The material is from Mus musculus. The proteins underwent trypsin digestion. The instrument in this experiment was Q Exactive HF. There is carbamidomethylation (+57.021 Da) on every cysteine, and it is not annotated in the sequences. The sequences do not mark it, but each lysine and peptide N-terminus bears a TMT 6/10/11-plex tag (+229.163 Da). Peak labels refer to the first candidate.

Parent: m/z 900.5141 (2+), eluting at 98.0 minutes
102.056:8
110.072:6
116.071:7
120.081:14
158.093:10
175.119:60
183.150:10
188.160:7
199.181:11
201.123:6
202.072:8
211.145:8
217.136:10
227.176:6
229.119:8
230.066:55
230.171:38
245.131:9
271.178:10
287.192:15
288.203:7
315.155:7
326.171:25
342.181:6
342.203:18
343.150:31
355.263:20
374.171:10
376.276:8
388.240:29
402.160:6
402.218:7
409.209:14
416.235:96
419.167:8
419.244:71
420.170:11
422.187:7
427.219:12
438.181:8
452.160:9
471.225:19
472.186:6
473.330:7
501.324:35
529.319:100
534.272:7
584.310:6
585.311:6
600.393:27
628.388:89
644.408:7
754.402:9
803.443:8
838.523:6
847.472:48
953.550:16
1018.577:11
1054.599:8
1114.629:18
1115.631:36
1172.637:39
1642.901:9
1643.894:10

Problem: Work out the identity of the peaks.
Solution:
- y1, 175.119
- y2, 288.203
- y3, 419.244
- y4, 534.272
- y7, 847.472
- y10, 1172.637
- b1, 287.192
- b2, 416.235
- b3, 529.319
- b4, 628.388
- b6, 838.523
- b7, 953.550
- b8, 1054.599
- y1-NH3, 158.093
- y2-NH3, 271.178
- y3-NH3, 402.218
- a2, 388.240
- a3, 501.324
- a4, 600.393
- PL-CO internal, 183.150
- TV internal, 201.123
- PL internal, 211.145
- ML-CO internal, 217.136
- LD internal, 229.119
- ML internal, 245.131
- PLD internal, 326.171
- ELV internal, 342.203
- PLDT internal, 427.219
- imm(E), 102.056
- tag ion, 230.171

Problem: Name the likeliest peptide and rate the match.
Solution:
#1 GELVPLDTVLDMLR (confidence 0.99)

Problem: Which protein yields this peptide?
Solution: Adenylate kinase isoenzyme 1 (Ak1, Q9R0Y5), residues 64 to 77.

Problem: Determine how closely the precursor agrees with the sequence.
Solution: The calculated m/z comes out at 900.5106, for an error of +3.9 ppm.